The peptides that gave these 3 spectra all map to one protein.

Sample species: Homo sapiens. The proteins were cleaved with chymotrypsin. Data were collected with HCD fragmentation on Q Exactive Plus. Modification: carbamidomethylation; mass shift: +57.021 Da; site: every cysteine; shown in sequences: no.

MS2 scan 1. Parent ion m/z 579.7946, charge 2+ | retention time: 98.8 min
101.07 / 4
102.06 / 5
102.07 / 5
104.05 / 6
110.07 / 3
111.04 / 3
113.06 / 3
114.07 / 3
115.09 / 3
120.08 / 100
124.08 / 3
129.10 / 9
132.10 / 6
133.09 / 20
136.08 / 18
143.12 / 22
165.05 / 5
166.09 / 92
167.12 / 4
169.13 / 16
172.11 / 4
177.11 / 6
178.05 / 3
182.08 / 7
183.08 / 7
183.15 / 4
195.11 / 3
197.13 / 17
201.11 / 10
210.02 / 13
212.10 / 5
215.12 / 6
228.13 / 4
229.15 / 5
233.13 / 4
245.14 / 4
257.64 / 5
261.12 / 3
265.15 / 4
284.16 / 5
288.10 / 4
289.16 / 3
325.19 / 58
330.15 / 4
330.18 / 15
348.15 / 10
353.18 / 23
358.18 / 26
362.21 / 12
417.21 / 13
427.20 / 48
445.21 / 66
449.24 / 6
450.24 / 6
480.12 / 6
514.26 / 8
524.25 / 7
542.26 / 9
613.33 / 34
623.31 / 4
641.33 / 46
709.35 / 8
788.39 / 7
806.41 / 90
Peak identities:
101.07,imm. Q
120.08,imm. F
136.08,imm. Y
166.09,y1
183.08,b2
212.10,a3
265.15,y2
284.16,internal SPV
325.19,a4
330.15,internal PYS-H2O
348.15,internal PYS
353.18,b4
358.18,internal PPY
362.21,y3
445.21,internal PPYS
449.24,y4
450.24,b5
542.26,internal PPYSP
641.33,internal PPYSPV
709.35,y6
788.39,y7-H2O
806.41,y7
Potential peptides: {"(-17.03)-QAGLPPYSPVF": "confident"}

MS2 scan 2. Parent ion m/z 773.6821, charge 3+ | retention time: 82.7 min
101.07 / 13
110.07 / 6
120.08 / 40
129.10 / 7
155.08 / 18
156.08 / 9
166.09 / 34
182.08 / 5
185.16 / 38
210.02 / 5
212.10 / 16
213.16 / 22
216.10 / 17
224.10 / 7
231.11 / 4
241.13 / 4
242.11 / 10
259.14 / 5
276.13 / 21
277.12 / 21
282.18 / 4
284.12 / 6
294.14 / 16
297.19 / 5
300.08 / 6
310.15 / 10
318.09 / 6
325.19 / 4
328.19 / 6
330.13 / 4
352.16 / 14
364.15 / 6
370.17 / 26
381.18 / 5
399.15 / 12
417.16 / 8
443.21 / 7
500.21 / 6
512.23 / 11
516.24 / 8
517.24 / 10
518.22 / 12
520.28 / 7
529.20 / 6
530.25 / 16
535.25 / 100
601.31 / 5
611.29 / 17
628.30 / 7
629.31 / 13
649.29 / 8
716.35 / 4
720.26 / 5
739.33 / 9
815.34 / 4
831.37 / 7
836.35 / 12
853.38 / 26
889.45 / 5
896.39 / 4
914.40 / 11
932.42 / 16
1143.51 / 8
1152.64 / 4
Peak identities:
101.07,imm. Q
120.08,imm. F
155.08,internal PG
166.09,y1
185.16,a2
212.10,internal NP
213.16,b2
216.10,internal SQ
224.10,internal PGS-H2O
242.11,internal PGS
276.13,y2-H2O
277.12,y2-NH3
294.14,y2
300.08,internal DDS-H2O
318.09,internal DDS
325.19,internal PGGL
328.19,b3
330.13,internal VDD
364.15,y3-NH3
370.17,internal PGSQ
381.18,y3
417.16,internal VDDS
443.21,b4
512.23,b5-H2O
517.24,y5-H2O
518.22,y5-NH3
530.25,b5
535.25,y5
601.31,a6
629.31,b6
649.29,y6
716.35,b7
831.37,b8
914.40,b9-H2O
932.42,b9
1143.51,b12
Potential peptides: {"LVDDSVSDTPGGLGNDQNPGSQF": "confident"}

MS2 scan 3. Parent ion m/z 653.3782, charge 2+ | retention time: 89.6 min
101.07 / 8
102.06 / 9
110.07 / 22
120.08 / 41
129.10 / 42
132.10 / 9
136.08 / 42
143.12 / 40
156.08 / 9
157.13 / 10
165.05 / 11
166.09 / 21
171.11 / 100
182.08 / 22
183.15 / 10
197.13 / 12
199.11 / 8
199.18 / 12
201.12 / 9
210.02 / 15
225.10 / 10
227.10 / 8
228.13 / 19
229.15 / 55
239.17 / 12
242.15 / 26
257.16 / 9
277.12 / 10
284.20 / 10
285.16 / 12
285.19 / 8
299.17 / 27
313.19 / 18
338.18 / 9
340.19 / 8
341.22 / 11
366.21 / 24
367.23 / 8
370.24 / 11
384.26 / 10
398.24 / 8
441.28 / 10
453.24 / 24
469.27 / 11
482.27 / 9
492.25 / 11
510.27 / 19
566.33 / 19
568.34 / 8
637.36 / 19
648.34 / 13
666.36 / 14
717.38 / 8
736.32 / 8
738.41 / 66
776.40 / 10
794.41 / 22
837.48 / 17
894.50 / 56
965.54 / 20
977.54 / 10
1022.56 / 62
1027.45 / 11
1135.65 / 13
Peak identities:
110.07,imm. H
132.10,y1
143.12,a2
171.11,b2
201.12,internal VT
225.10,internal SH
228.13,internal AGV
229.15,y2
242.15,internal ALG
284.20,b3
285.16,internal GAGV
299.17,internal LGAG
313.19,internal ALGA
338.18,internal LSH
341.22,b4
366.21,y3
441.28,a6
453.24,y4
469.27,b6
566.33,y5
637.36,y6
738.41,y7
837.48,y8
894.50,y9
965.54,y10
1022.56,y11
1135.65,y12
Potential peptides: {"VALGAGVTALSHPL": "confident"}

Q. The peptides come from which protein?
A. Mitochondrial carrier homolog 1 (MTCH1, Q9NZJ7).

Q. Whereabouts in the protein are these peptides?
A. VALGAGVTALSHPL (86-99), LVDDSVSDTPGGLGNDQNPGSQF (281-303), QAGLPPYSPVF (343-353).

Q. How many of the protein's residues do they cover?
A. Residues covered: 48; residues in the protein: 389; coverage: 12%.